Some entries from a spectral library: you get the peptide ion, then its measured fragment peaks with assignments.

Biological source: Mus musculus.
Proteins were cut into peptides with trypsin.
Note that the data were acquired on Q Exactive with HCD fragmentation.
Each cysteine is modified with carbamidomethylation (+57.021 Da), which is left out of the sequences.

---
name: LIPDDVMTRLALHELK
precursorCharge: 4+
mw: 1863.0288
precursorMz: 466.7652
mass_to_charge: [129.103,130.087,147.113,185.093,187.108,199.181,213.087,227.176,231.062,260.198,267.110,328.114,371.229,380.193,389.241,410.223,410.474,417.216,460.231,500.250,526.296,540.829,546.629,562.800,576.798,583.804,606.352,611.325,625.326,641.315,655.884,689.844,697.858,713.399,761.905,770.912,900.502,1015.526,1112.576,1281.624]
intensity: [207,121,193,170,42,999,129,190,43,240,70,167,88,48,76,349,199,74,149,67,117,69,562,43,78,67,265,107,138,171,227,190,70,373,62,669,72,98,136,48]
annotation: ["y1-H2O","y1-NH3","y1","int. PD-CO",null,"a2","int. PD","b2","int. DD","y2","int. HE","int. PDD","y3-H2O","int. LHE","y3","y14++++","y14++++ isotope",null,null,null,"y4","y9++","y14+++",null,null,null,"y10++",null,null,null,"y11++",null,null,"y12++","y13-H2O++","y13++",null,null,null,null]
Probability: 0.99

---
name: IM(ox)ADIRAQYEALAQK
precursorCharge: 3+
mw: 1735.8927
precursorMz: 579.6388
mass_to_charge: [129.103,130.087,136.076,147.113,169.134,180.102,197.129,200.104,240.135,244.101,257.161,258.145,261.127,275.172,346.209,447.192,459.294,520.612,530.332,558.307,583.270,604.290,607.814,637.351,639.811,645.863,664.352,703.378,730.384,738.895,780.414,812.414,947.461,1016.554,1018.497,1131.579,1202.621,1278.625,1330.670,1349.651]
intensity: [160,120,49,157,68,999,92,43,53,64,83,151,136,94,126,46,49,95,75,302,68,50,76,75,91,677,48,168,46,851,259,539,61,48,96,66,80,48,43,40]
annotation: ["y1-H2O","y1-NH3","Y immonium","y1",null,null,"b2-CH4SO","int. AQ",null,null,"y2-H2O","y2-NH3","b2","y2","y3","b4","y4",null,"y5","precursor-CH4SO+++",null,"b10++",null,"y11-NH3++","b11++","y11++",null,"y12++","y13-NH3++","y13++","y14-CH4SO++","y14++",null,null,null,null,null,"b11",null,null]
Probability: 0.99